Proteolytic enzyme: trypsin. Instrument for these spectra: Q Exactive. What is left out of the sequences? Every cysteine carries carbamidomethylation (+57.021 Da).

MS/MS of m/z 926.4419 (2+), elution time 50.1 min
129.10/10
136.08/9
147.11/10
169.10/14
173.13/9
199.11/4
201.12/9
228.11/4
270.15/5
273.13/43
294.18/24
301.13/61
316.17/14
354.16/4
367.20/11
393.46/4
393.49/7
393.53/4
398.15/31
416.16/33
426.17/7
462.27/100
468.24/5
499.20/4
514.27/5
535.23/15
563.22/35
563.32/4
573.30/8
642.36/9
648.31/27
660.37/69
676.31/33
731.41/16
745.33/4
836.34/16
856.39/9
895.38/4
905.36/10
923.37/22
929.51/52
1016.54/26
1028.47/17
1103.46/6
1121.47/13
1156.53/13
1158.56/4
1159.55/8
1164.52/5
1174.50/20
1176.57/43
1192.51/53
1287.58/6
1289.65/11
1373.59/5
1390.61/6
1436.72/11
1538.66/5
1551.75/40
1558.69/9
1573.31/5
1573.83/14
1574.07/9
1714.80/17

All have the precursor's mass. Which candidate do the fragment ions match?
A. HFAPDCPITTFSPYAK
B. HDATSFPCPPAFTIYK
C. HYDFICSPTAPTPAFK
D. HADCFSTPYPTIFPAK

C

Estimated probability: 0.99
Marked peaks: 129.10: y1-H2O, 136.08: Imm-Y, 147.11: y1, 169.10: int. AP, 199.11: int. PT, 270.15: int. PTA, 273.13: a2, 294.18: y2, 301.13: b2, 316.17: int. PAF, 367.20: int. PTAP, 398.15: b3-H2O, 416.16: b3, 426.17: int. YDF, 462.27: y4, 468.24: int. PTAPT, 514.27: int. PTPAF, 535.23: a4, 563.22: b4, 563.32: y5, 642.36: y6-H2O, 648.31: a5, 660.37: y6, 676.31: b5, 731.41: y7, 836.34: b6, 895.38: a7, 905.36: b7-H2O, 923.37: b7, 929.51: y9, 1016.54: y10, 1103.46: b9-H2O, 1121.47: b9, 1158.56: y11-H2O, 1159.55: y11-NH3, 1164.52: a10, 1174.50: b10-H2O, 1176.57: y11, 1192.51: b10, 1289.65: y12, 1390.61: b12, 1436.72: y13, 1551.75: y14, 1558.69: b14, 1714.80: y15